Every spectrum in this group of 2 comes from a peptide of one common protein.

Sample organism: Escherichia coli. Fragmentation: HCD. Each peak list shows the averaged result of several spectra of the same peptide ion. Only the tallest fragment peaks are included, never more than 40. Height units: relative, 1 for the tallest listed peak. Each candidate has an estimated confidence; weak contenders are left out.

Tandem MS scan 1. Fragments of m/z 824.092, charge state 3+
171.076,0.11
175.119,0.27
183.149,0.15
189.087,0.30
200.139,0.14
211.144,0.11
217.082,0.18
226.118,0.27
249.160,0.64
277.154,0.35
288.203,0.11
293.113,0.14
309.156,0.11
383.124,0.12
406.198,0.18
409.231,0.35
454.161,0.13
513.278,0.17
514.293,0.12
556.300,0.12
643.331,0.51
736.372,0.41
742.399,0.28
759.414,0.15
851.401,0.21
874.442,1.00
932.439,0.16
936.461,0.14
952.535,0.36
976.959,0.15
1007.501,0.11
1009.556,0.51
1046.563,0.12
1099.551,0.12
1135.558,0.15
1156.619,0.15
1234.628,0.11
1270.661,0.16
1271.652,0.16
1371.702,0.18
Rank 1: IRAGDVFDPQTNFGPLVSFPHR
ID confidence: near certain
Competing matches: none close
Labelled peaks: y(1)+ (175.12), int PL-CO (183.15), int PL (211.14), int PQ (226.12), y(3)+ (409.23), b(5)+ (513.28), y(4)+ (556.30), y(5)+ (643.33), y(6)+ (742.40), b(7)+ (759.41), b(8)+ (874.44), y(8)+ (952.54), y(9)+ (1009.56), b(10)+ (1099.55), y(10)+ (1156.62), y(11)+ (1270.66), y(11)+ isotope (1271.65)

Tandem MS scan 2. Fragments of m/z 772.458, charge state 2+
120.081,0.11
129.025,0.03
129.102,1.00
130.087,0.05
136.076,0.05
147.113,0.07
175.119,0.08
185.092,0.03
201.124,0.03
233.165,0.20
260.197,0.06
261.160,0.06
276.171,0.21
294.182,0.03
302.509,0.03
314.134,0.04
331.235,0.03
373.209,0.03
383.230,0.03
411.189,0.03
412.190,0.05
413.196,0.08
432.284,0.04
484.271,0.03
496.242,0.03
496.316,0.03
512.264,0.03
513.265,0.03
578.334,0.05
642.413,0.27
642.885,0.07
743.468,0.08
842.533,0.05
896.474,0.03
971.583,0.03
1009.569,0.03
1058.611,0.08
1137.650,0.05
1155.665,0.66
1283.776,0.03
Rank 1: IFKPSEVTPLTALK
ID confidence: near certain
Competing matches: none close
Labelled peaks: Imm-F (120.08), y(1)-H2O+ (129.10), y(1)-NH3+ (130.09), y(1)+ (147.11), int PS (185.09), int VT (201.12), a(2)+ (233.17), y(2)+ (260.20), b(2)+ (261.16), int FK (276.17), int PSE (314.13), y(3)+ (331.24), int PLTA (383.23), y(4)+ (432.28), int PLTAL (496.32), y(11)++ (578.33), y(6)+ (642.41), y(7)+ (743.47), y(8)+ (842.53), y(9)+ (971.58), y(10)+ (1058.61), y(11)-H2O+ (1137.65), y(11)+ (1155.67), y(12)+ (1283.78)

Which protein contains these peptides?
Betaine aldehyde dehydrogenase (betB, P17445).

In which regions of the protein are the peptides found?
IFKPSEVTPLTALK (174-187), IRAGDVFDPQTNFGPLVSFPHR (313-334).

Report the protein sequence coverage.
36 of 490 amino acid residues (7%).